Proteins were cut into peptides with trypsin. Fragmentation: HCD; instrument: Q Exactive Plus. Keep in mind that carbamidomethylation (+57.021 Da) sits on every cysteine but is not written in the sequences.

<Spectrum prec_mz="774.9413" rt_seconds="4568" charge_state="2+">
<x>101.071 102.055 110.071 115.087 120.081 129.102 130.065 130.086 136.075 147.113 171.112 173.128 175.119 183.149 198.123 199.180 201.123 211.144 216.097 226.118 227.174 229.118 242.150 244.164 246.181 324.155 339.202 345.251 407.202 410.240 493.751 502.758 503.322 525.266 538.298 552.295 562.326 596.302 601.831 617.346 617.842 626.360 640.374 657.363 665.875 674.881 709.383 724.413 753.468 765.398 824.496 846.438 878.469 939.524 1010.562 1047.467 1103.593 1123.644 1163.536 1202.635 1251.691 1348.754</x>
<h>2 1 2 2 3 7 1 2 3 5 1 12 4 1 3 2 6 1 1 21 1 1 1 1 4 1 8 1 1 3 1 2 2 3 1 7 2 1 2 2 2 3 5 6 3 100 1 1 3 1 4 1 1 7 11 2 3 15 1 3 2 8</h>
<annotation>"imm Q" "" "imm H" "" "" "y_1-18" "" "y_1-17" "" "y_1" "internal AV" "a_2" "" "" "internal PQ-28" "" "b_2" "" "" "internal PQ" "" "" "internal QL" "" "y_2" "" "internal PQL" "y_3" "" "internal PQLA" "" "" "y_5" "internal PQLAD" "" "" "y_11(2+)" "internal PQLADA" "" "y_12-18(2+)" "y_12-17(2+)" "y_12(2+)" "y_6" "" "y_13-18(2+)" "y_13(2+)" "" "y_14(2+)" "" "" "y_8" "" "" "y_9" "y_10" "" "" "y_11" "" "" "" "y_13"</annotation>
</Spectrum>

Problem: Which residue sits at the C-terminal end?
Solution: Lysine (K).

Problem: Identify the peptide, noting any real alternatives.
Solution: TVPQLADAIHSAVVK
Estimated probability: 0.99

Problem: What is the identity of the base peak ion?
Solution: m/z 674.881 is assigned as y_13(2+), that is, the last 13 residues (PQLADAIHSAVVK), charge 2+.

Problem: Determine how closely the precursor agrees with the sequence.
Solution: With a calculated m/z of 774.9408, the error comes to +0.6 ppm.

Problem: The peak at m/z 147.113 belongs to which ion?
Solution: It is y_1 at m/z 147.113: the last residue (K), charge 1+.

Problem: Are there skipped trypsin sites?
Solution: Zero.